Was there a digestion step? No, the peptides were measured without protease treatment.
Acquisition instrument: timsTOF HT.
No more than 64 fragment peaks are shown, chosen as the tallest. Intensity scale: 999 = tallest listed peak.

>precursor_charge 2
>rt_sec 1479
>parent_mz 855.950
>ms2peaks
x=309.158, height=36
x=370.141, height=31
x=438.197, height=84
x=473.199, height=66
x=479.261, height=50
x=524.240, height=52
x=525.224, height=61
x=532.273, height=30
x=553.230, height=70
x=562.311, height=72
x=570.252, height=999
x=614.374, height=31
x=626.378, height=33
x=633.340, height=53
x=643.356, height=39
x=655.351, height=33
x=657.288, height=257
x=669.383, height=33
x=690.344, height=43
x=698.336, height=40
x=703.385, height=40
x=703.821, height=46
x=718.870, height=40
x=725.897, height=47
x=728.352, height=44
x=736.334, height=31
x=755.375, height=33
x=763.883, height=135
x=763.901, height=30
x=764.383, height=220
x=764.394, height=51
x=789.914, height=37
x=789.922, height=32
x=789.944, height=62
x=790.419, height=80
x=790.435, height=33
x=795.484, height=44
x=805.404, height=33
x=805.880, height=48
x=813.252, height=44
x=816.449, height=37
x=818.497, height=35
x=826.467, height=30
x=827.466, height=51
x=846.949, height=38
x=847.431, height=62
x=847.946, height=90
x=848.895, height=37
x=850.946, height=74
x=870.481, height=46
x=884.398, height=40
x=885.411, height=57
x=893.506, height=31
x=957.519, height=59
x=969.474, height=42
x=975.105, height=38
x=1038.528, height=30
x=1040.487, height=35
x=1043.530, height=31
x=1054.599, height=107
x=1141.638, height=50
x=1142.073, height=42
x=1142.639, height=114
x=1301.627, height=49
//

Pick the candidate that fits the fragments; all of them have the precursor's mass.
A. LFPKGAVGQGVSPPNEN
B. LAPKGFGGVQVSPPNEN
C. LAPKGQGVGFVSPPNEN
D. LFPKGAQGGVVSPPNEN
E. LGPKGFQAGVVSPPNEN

LAPKGFGGVQVSPPNEN, choice B.

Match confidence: confident, 99%
Fragment matches:
y5+: 570.25
y6+: 657.29
y15++ isotope: 764.38
y15++: 763.88
b11+: 1054.60
internal PPNE: 438.20
b12-H2O++: 562.31
y5-NH3+: 553.23
y4+: 473.20
precursor-NH3++: 847.43
b9+: 827.47
b12+: 1141.64
y13+: 1301.63
y8+: 884.40
precursor-H2O++: 846.95
b16++: 789.91
internal PPN: 309.16
y10+: 1040.49
y15-NH3++: 755.38
b6+: 614.37